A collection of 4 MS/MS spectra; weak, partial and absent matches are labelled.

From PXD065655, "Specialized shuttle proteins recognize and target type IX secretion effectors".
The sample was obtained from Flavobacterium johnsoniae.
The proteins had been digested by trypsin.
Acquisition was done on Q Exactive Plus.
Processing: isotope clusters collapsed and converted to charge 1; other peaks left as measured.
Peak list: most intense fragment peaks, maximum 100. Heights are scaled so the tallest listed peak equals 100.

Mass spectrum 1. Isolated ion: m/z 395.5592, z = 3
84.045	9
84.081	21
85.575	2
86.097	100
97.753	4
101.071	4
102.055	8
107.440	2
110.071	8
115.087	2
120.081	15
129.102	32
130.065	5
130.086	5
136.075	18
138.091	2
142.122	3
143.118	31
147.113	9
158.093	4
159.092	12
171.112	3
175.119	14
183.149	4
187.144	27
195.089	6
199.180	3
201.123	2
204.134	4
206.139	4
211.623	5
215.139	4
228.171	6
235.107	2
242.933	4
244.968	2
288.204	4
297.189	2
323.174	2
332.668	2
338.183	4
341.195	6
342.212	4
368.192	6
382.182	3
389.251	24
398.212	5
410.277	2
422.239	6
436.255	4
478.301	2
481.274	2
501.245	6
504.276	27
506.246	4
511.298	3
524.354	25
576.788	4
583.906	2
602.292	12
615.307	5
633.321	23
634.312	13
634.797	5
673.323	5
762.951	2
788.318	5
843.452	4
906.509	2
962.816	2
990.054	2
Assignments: y1+ at 175.119 | y2+ at 288.204 | y3+ at 389.251 | y4+ at 504.276 | y5+ at 633.321 | y7+ at 843.452 | y7++ at 422.239 | b2+ at 228.171 | b3+ at 342.212 | b6++ at 341.195 | y1-NH3+ at 158.093 | y5-H2O+ at 615.307 | b4-NH3++ at 211.623 | immonium E-H2O at 84.045 | immonium K-NH3 at 84.081 | immonium L/I at 86.097 | immonium E at 102.055
Proposed peptides:
- VKNPLEN(deam)TLR | 99%
PTMs: deamidation on N7
Precursor error: -0.3 ppm
Protein match: Type IX secretion system protein PorV domain-containing protein (SAMN05444388_101379, A0A1M5GEL9)

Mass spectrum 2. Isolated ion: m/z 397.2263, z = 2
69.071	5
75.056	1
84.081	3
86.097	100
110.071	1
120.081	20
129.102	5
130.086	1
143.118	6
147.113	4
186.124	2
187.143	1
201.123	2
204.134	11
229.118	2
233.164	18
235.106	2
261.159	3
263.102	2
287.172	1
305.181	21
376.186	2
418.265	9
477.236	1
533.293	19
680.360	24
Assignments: y1+ at 147.113 | y2+ at 204.134 | y3+ at 305.181 | y4+ at 418.265 | y5+ at 533.293 | y6+ at 680.360 | b2+ at 261.159 | b3+ at 376.186 | y1-H2O+ at 129.102 | y1-NH3+ at 130.086 | y2-H2O+ at 186.124 | y3-H2O+ at 287.172 | y4-NH3++ at 201.123 | a2+ at 233.164 | internal-DI at 229.118 | internal-FD-CO at 235.106 | internal-FD at 263.102 | internal-FDIT at 477.236 | immonium K-NH3 at 84.081 | immonium L/I at 86.097 | immonium F at 120.081
Proposed peptides:
- IFDITGK | 99%
PTMs: none
Precursor error: -0.1 ppm
Protein match: T9SS sorting signal type C domain-containing protein (SAMN05444388_1341, A0A1M5WDX0)
Cleavage: one end was not made by the enzyme

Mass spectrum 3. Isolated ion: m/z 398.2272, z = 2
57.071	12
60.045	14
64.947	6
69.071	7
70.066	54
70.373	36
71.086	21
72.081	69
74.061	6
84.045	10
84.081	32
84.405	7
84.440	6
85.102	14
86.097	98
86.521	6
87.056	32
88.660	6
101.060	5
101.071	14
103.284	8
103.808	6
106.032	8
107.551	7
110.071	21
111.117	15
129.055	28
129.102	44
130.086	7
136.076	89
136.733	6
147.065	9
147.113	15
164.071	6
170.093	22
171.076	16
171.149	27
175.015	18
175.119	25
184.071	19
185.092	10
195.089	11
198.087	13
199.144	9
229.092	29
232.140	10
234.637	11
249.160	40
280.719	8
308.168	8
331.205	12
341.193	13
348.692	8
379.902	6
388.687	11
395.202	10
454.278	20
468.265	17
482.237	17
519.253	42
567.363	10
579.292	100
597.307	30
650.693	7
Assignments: y1+ at 175.119 | y3+ at 331.205 | y4+ at 468.265 | y4++ at 234.637 | y5+ at 597.307 | y6++ at 348.692 | b2+ at 199.144 | y5-H2O+ at 579.292 | a2+ at 171.149 | immonium V at 72.081 | immonium E-H2O at 84.045 | immonium H at 110.071
Proposed peptides:
- VVEHGVR | 95%
PTMs: none
Precursor error: -0.0 ppm
Cleavage: one end was not made by the enzyme

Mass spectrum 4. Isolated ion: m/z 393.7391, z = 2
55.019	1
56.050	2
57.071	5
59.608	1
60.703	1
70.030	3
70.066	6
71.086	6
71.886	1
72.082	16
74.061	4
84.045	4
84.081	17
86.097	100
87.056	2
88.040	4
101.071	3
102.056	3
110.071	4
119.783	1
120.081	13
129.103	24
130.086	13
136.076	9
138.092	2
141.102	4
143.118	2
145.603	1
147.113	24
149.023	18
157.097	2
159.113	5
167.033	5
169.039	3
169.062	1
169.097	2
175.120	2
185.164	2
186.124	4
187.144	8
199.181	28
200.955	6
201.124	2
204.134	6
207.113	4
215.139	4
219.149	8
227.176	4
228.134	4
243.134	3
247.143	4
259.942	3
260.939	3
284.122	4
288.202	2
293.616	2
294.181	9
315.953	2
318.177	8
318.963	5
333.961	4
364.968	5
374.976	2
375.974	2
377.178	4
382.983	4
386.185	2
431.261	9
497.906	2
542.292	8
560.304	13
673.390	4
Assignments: y1+ at 147.113 | y2+ at 204.134 | y5+ at 560.304 | y6+ at 673.390 | b2+ at 227.176 | y1-H2O+ at 129.103 | y1-NH3+ at 130.086 | y2-H2O+ at 186.124 | y5-H2O+ at 542.292 | a2+ at 199.181 | immonium Q-NH3 at 84.045 | immonium K-NH3 at 84.081 | immonium L/I at 86.097 | immonium D at 88.040 | immonium Q at 101.071
Proposed peptides:
- ILDIQGK | 55%